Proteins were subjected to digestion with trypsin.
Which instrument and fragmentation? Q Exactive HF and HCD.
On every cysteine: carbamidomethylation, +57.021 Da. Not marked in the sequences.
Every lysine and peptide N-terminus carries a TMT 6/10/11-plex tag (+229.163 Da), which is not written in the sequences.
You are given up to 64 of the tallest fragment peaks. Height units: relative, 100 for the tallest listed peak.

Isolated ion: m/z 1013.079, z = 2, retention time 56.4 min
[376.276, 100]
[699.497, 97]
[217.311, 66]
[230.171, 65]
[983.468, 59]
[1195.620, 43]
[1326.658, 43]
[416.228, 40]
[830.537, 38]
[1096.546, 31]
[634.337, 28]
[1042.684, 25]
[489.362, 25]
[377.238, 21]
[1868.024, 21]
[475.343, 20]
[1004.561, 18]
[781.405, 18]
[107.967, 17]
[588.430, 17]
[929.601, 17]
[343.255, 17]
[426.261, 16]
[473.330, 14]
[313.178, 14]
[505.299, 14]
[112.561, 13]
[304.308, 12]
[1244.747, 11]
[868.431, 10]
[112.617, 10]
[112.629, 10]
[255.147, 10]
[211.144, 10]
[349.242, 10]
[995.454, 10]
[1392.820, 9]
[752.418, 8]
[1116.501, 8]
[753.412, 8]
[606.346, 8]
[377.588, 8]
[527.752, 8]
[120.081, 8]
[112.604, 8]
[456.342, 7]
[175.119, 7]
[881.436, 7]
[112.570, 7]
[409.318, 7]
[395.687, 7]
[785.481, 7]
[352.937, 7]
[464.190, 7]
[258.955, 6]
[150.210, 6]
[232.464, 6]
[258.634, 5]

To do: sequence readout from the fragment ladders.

A neutral mass of 2024.143 Da follows from the precursor at m/z 1013.079 with charge 2+.

From the C-terminus, the y series, with water plus one proton (19.018) as its origin:
y1 376.276: +357.258 = K(+229.16)
y2 489.362: +113.086 = L/I
y4 699.497: +210.135 = a gap that could be L/I + P
y5 830.537: +131.040 = M
y6 929.601: +99.064 = V
y7 1042.684: +113.083 = L/I
y9 1244.747: +202.063 = a gap that could be A + M, or D + S
From the last y ion up to MH+: 780.40 = a gap, left open

b series, N-terminal residue first, counted from a proton (1.007):
b1 377.238: +376.231 = F with the terminal +229.16
b2 505.299: +128.061 = Q
b3 634.337: +129.038 = E
b4 781.405: +147.068 = F
b5 868.431: +87.026 = S
b6 983.468: +115.037 = D
b7 1096.546: +113.078 = L/I
b8 1195.620: +99.074 = V
b9 1326.658: +131.038 = M

Reading, N- to C-terminus: FQEFSDLVM<gap 210.135>LK (unresolved stretches are given as masses). I and L are not distinguished.

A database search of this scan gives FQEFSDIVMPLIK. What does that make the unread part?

210.135: PL, 210.137 by calculation
Peptide mass: 2024.142 Da (calculated).

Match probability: 0.99
Fragment assignments: y1 376.276 | y2 489.362 | y4 699.497 | y5 830.537 | y6 929.601 | y7 1042.684 | y9 1244.747 | b1 377.238 | b2 505.299 | b3 634.337 | b4 781.405 | b5 868.431 | b6 983.468 | b7 1096.546 | b8 1195.620 | b9 1326.658 | y11-17^2+ 752.418 | a1 349.242 | a3 606.346 | a4 753.412 | parent-17^2+ 1004.561 | internal PL 211.144 | immonium F 120.081 | tag ion 230.171